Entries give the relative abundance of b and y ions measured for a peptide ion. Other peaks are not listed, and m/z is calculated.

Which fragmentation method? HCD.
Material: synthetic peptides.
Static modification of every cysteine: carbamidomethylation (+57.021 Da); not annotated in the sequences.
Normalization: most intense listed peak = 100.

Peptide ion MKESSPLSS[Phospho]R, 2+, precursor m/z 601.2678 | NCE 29
<p m="175.119" h="19"/> <y1>
<p m="260.143" h="100"/> <b2>
<p m="342.117" h="4"/> <y2>
<p m="389.185" h="71"/> <b3>
<p m="429.149" h="6"/> <y3>
<p m="476.217" h="16"/> <b4>
<p m="535.748" h="19"/> <y9^2+>
<p m="563.249" h="27"/> <b5>
<p m="639.286" h="42"/> <y5>
<p m="726.318" h="15"/> <y6>
<p m="773.386" h="12"/> <b7>
<p m="813.350" h="44"/> <y7>
<p m="942.393" h="58"/> <y8>
<p m="1070.488" h="9"/> <y9>

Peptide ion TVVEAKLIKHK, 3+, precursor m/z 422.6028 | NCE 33
<p m="147.113" h="25"/> <y1>
<p m="201.123" h="100"/> <b2>
<p m="284.172" h="57"/> <y2>
<p m="300.192" h="2"/> <b3>
<p m="383.769" h="9"/> <y6^2+>
<p m="412.267" h="26"/> <y3>
<p m="419.287" h="35"/> <y7^2+>
<p m="483.808" h="22"/> <y8^2+>
<p m="525.351" h="32"/> <y4>
<p m="533.343" h="68"/> <y9^2+>
<p m="582.877" h="8"/> <y10^2+>
<p m="638.435" h="49"/> <y5>
<p m="766.530" h="20"/> <y6>
<p m="837.567" h="42"/> <y7>
<p m="966.609" h="16"/> <y8>

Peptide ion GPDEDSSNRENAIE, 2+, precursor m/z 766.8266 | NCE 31
<p m="148.060" h="35"/> <y1>
<p m="155.081" h="29"/> <b2>
<p m="261.145" h="77"/> <y2>
<p m="270.108" h="83"/> <b3>
<p m="399.151" h="42"/> <b4>
<p m="514.178" h="29"/> <b5>
<p m="544.218" h="11"/> <b10^2+>
<p m="601.239" h="46"/> <b11^2+>
<p m="636.758" h="100"/> <b12^2+>
<p m="693.300" h="18"/> <b13^2+>
<p m="731.368" h="12"/> <y6>
<p m="845.411" h="18"/> <y7>
<p m="932.443" h="31"/> <y8>
<p m="1019.475" h="51"/> <y9>
<p m="1087.429" h="22"/> <b10>
<p m="1134.502" h="55"/> <y10>
<p m="1201.472" h="23"/> <b11>
<p m="1263.545" h="25"/> <y11>
<p m="1272.509" h="88"/> <b12>
<p m="1378.572" h="26"/> <y12>

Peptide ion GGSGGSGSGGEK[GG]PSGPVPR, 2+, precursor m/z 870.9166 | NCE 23
<p m="175.119" h="2"/> <y1>
<p m="272.172" h="32"/> <y2>
<p m="403.157" h="5"/> <b6>
<p m="460.179" h="2"/> <b7>
<p m="468.293" h="4"/> <y4>
<p m="525.314" h="10"/> <y5>
<p m="547.211" h="5"/> <b8>
<p m="604.232" h="3"/> <b9>
<p m="612.346" h="3"/> <y6>
<p m="669.842" h="12"/> <y13^2+>
<p m="709.399" h="100"/> <y7>
<p m="713.358" h="14"/> <y14^2+>
<p m="741.868" h="10"/> <y15^2+>
<p m="770.379" h="20"/> <y16^2+>
<p m="790.296" h="10"/> <b11>
<p m="813.895" h="37"/> <y17^2+>
<p m="842.406" h="6"/> <y18^2+>
<p m="951.537" h="22"/> <y8>
<p m="1032.434" h="71"/> <b12>
<p m="1080.580" h="5"/> <y9>
<p m="1137.601" h="10"/> <y10>
<p m="1194.623" h="22"/> <y11>
<p m="1216.519" h="5"/> <b14>
<p m="1273.540" h="5"/> <b15>
<p m="1281.655" h="10"/> <y12>
<p m="1338.676" h="13"/> <y13>
<p m="1425.708" h="3"/> <y14>
<p m="1469.661" h="20"/> <b17>

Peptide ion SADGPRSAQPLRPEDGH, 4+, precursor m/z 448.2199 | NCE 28
<p m="156.077" h="11"/> <y1>
<p m="159.076" h="16"/> <b2>
<p m="213.098" h="10"/> <y2>
<p m="274.103" h="2"/> <b3>
<p m="307.491" h="1"/> <y8^3+>
<p m="460.733" h="13"/> <y8^2+>
<p m="487.252" h="5"/> <y13^3+>
<p m="506.259" h="66"/> <y14^3+>
<p m="544.601" h="100"/> <y15^3+>
<p m="545.601" h="7"/> <b16^3+>
<p m="554.221" h="2"/> <y5>
<p m="568.280" h="32"/> <y16^3+>
<p m="584.279" h="1"/> <b6>
<p m="681.847" h="5"/> <y12^2+>
<p m="742.348" h="1"/> <b8>
<p m="920.458" h="2"/> <y8>

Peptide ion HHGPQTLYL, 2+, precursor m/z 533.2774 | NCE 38
<p m="132.102" h="61"/> <y1>
<p m="275.125" h="100"/> <b2>
<p m="279.133" h="44"/> <b5^2+>
<p m="295.165" h="73"/> <y2>
<p m="329.656" h="39"/> <b6^2+>
<p m="332.147" h="15"/> <b3>
<p m="557.258" h="30"/> <b5>
<p m="658.306" h="44"/> <b6>
<p m="771.390" h="37"/> <b7>

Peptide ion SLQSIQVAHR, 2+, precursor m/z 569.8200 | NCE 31
<p m="175.119" h="48"/> <y1>
<p m="201.123" h="30"/> <b2>
<p m="312.178" h="15"/> <y2>
<p m="329.182" h="21"/> <b3>
<p m="383.215" h="33"/> <y3>
<p m="416.214" h="12"/> <b4>
<p m="469.762" h="30"/> <y8^2+>
<p m="482.283" h="24"/> <y4>
<p m="610.342" h="70"/> <y5>
<p m="723.426" h="30"/> <y6>
<p m="810.458" h="100"/> <y7>
<p m="938.517" h="55"/> <y8>

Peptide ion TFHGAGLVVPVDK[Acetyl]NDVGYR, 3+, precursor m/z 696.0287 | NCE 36
<p m="175.119" h="16"/> <y1>
<p m="286.135" h="9"/> <b6^2+>
<p m="338.182" h="5"/> <y2>
<p m="342.677" h="1"/> <b7^2+>
<p m="386.182" h="20"/> <b3>
<p m="395.204" h="28"/> <y3>
<p m="443.204" h="9"/> <b4>
<p m="490.272" h="1"/> <b10^2+>
<p m="494.272" h="57"/> <y4>
<p m="514.241" h="16"/> <b5>
<p m="554.275" h="1"/> <y9^2+>
<p m="571.262" h="31"/> <b6>
<p m="602.801" h="37"/> <y10^2+>
<p m="609.299" h="16"/> <y5>
<p m="652.336" h="2"/> <y11^2+>
<p m="682.372" h="3"/> <b13^2+>
<p m="684.346" h="88"/> <b7>
<p m="723.342" h="35"/> <y6>
<p m="783.415" h="88"/> <b8>
<p m="786.923" h="3"/> <y14^2+>
<p m="882.483" h="28"/> <b9>
<p m="893.448" h="47"/> <y7>
<p m="1008.474" h="99"/> <y8>
<p m="1107.543" h="32"/> <y9>
<p m="1204.596" h="100"/> <y10>
<p m="1303.664" h="1"/> <y11>

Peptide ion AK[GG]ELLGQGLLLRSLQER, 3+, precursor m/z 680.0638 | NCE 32
<p m="175.119" h="5"/> <y1>
<p m="314.182" h="7"/> <b2>
<p m="443.225" h="8"/> <b3>
<p m="507.806" h="1"/> <y8^2+>
<p m="556.309" h="3"/> <b4>
<p m="564.348" h="1"/> <y9^2+>
<p m="592.859" h="4"/> <y10^2+>
<p m="632.336" h="2"/> <y5>
<p m="656.888" h="4"/> <y11^2+>
<p m="669.393" h="3"/> <b5>
<p m="685.399" h="50"/> <y12^2+>
<p m="741.941" h="41"/> <y13^2+>
<p m="798.483" h="51"/> <y14^2+>
<p m="863.005" h="100"/> <y15^2+>

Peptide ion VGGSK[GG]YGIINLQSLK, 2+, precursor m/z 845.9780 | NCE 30
<p m="147.113" h="14"/> <y1>
<p m="157.097" h="3"/> <b2>
<p m="214.119" h="3"/> <b3>
<p m="260.197" h="6"/> <y2>
<p m="301.151" h="4"/> <b4>
<p m="347.229" h="25"/> <y3>
<p m="475.287" h="13"/> <y4>
<p m="543.289" h="22"/> <b5>
<p m="588.372" h="14"/> <y5>
<p m="695.906" h="12"/> <y11^2+>
<p m="702.414" h="40"/> <y6>
<p m="706.352" h="26"/> <b6>
<p m="739.422" h="9"/> <y12^2+>
<p m="763.373" h="9"/> <b7>
<p m="767.933" h="6"/> <y13^2+>
<p m="796.444" h="14"/> <y14^2+>
<p m="815.499" h="52"/> <y7>
<p m="876.457" h="17"/> <b8>
<p m="928.583" h="15"/> <y8>
<p m="985.604" h="100"/> <y9>
<p m="989.541" h="10"/> <b9>
<p m="1103.584" h="5"/> <b10>
<p m="1148.667" h="78"/> <y10>
<p m="1216.668" h="8"/> <b11>
<p m="1344.727" h="3"/> <b12>
<p m="1390.805" h="3"/> <y11>

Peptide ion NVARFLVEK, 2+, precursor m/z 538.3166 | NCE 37
<p m="147.113" h="85"/> <y1>
<p m="214.119" h="24"/> <b2>
<p m="221.132" h="1"/> <b4^2+>
<p m="276.155" h="37"/> <y2>
<p m="285.156" h="4"/> <b3>
<p m="294.666" h="7"/> <b5^2+>
<p m="351.208" h="4"/> <b6^2+>
<p m="375.224" h="16"/> <y3>
<p m="400.742" h="1"/> <b7^2+>
<p m="431.761" h="5"/> <y7^2+>
<p m="441.257" h="24"/> <b4>
<p m="481.295" h="5"/> <y8^2+>
<p m="488.308" h="10"/> <y4>
<p m="588.325" h="35"/> <b5>
<p m="635.376" h="4"/> <y5>
<p m="701.409" h="100"/> <b6>
<p m="791.477" h="8"/> <y6>
<p m="800.478" h="89"/> <b7>
<p m="862.515" h="61"/> <y7>
<p m="929.520" h="59"/> <b8>
<p m="961.583" h="7"/> <y8>

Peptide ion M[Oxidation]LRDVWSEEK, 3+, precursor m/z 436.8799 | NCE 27
<p m="147.113" h="17"/> <y1>
<p m="246.619" h="4"/> <y4^2+>
<p m="266.631" h="12"/> <b4^2+>
<p m="276.155" h="32"/> <y2>
<p m="316.165" h="3"/> <b5^2+>
<p m="339.658" h="6"/> <y5^2+>
<p m="405.198" h="8"/> <y3>
<p m="409.205" h="12"/> <b6^2+>
<p m="417.228" h="1"/> <b3>
<p m="452.721" h="2"/> <b7^2+>
<p m="492.230" h="100"/> <y4>
<p m="524.757" h="11"/> <y8^2+>
<p m="532.255" h="23"/> <b4>
<p m="581.299" h="18"/> <y9^2+>
<p m="631.323" h="54"/> <b5>
<p m="678.309" h="33"/> <y5>
<p m="777.378" h="2"/> <y6>
<p m="817.403" h="3"/> <b6>

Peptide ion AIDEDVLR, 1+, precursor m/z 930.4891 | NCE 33
<p m="175.119" h="73"/> <y1>
<p m="185.128" h="7"/> <b2>
<p m="288.203" h="11"/> <y2>
<p m="300.155" h="8"/> <b3>
<p m="387.271" h="94"/> <y3>
<p m="429.198" h="9"/> <b4>
<p m="502.298" h="37"/> <y4>
<p m="544.225" h="32"/> <b5>
<p m="631.341" h="100"/> <y5>
<p m="643.293" h="22"/> <b6>
<p m="746.368" h="9"/> <y6>

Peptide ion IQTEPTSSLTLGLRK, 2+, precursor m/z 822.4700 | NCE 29
<p m="242.150" h="48"/> <b2>
<p m="303.214" h="1"/> <y2>
<p m="343.198" h="14"/> <b3>
<p m="472.240" h="13"/> <b4>
<p m="473.319" h="8"/> <y4>
<p m="586.404" h="3"/> <y5>
<p m="586.854" h="24"/> <y11^2+>
<p m="651.375" h="5"/> <y12^2+>
<p m="687.451" h="6"/> <y6>
<p m="701.899" h="22"/> <y13^2+>
<p m="765.928" h="13"/> <y14^2+>
<p m="800.535" h="2"/> <y7>
<p m="887.567" h="5"/> <y8>
<p m="974.599" h="6"/> <y9>
<p m="1075.647" h="4"/> <y10>
<p m="1172.700" h="100"/> <y11>
<p m="1301.742" h="12"/> <y12>
<p m="1402.790" h="43"/> <y13>